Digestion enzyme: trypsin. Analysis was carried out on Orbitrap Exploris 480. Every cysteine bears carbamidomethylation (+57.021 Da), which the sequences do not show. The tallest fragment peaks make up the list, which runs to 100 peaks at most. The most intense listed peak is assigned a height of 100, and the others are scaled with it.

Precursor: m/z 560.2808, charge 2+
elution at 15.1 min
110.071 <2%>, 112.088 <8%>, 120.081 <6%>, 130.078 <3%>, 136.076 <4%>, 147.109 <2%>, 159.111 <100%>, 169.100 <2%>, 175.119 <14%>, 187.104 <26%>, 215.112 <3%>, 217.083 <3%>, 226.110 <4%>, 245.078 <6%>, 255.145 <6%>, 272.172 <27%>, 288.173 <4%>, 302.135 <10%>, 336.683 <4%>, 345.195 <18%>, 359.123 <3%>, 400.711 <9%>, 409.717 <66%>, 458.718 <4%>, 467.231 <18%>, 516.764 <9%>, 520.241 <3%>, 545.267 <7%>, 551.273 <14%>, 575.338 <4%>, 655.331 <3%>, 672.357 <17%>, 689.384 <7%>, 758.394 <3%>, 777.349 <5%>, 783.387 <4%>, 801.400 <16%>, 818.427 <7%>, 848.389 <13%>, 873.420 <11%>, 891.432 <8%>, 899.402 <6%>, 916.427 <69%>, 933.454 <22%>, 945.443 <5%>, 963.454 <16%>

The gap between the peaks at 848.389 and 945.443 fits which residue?
Observed difference: 97.054. Matching residue: proline (P). Residue mass: 97.053.

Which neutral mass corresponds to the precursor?
The neutral mass is 1118.547 Da, from (m/z − 1.00728) × 2.

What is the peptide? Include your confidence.
1. SVDENFRPR - near certain

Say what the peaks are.
- 112.088: imm(R-NH3)
- 120.081: imm(F)
- 159.111: a_2
- 169.100: b_2-H2O
- 175.119: y_1
- 217.083: internal DE-CO
- 245.078: internal DE
- 255.145: y_2-NH3
- 272.172: y_2
- 288.173: y_4++
- 302.135: b_3
- 336.683: y_5-NH3++
- 345.195: y_5++
- 400.711: y_6-H2O++
- 409.717: y_6++
- 458.718: y_7-NH3++
- 467.231: y_7++
- 516.764: y_8++
- 551.273: prec-H2O++
- 575.338: y_4
- 672.357: y_5-NH3
- 689.384: y_5
- 801.400: y_6-NH3
- 818.427: y_6
- 848.389: b_7
- 916.427: y_7-NH3
- 933.454: y_7
- 945.443: b_8

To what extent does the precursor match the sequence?
We calculate m/z 560.2807, so the error is +0.2 ppm.